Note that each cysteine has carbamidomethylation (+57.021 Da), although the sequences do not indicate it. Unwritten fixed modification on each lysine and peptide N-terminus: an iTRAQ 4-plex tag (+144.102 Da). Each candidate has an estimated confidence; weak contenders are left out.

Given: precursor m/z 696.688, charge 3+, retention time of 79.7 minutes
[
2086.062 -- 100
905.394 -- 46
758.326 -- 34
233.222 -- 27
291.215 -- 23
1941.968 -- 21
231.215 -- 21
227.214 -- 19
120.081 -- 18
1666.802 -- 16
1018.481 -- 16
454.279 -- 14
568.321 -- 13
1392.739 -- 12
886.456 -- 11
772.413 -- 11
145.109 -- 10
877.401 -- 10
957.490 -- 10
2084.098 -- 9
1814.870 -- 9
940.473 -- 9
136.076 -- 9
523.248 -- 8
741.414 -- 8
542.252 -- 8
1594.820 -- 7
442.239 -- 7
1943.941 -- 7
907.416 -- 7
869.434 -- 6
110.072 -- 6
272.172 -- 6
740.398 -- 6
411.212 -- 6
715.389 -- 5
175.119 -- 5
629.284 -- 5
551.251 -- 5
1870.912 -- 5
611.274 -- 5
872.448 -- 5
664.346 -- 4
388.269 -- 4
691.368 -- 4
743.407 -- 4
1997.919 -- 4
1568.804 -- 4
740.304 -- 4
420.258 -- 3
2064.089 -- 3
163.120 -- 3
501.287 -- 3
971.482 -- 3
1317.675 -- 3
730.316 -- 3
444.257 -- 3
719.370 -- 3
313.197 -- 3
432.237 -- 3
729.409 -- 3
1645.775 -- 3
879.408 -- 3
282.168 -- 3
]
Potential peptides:
1) HEMSEFLIANGFNYK	near certain
Elemental formula: C90[13C]6H142N22[15N]2O26S
Share of listed intensity explained: 42%
Cleavages seen: 14 of 14
Precursor neutral mass: 2087.042 Da
Order taken from the database: none
Peak assignments: Imm-H 110.07 | Imm-F 120.08 | Imm-Y 136.08 | whole tag 145.11 | b(1) 282.17 | y(1) 291.22 | b(2) 411.21 | y(2) 454.28 | b(3) 542.25 | y(3) 568.32 | b(4)-H2O 611.27 | b(4) 629.28 | y(4) 715.39 | b(5) 758.33 | y(5) 772.41 | y(6)-NH3 869.43 | a(6) 877.40 | y(6) 886.46 | b(6) 905.39 | y(7)-NH3 940.47 | y(7) 957.49 | b(7) 1018.48

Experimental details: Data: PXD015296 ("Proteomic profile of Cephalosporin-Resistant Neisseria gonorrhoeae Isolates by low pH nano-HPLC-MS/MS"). Taxon: Neisseria gonorrhoeae. The study compares the whole-cell proteomes of three extended-spectrum cephalosporin-resistant Neisseria gonorrhoeae clinical isolates with the susceptible reference strain ATCC 49226 to explore resistance mechanisms. All four strains were labelled with iTRAQ 4plex, mixed, and fractionated by high-pH reversed-phase chromatography before low-pH nano-LC-MS/MS. Sample conditions: material: cells; medium: GC agar; time: 20 h growth; extract: whole-cell lysate, tryptic peptides; itraq channels: reference strain ATCC 49226 (114) and three cephalosporin-resistant clinical isolates (115, 116, 117). Peptides were produced with trypsin as the protease. Instrument of acquisition: Q Exactive.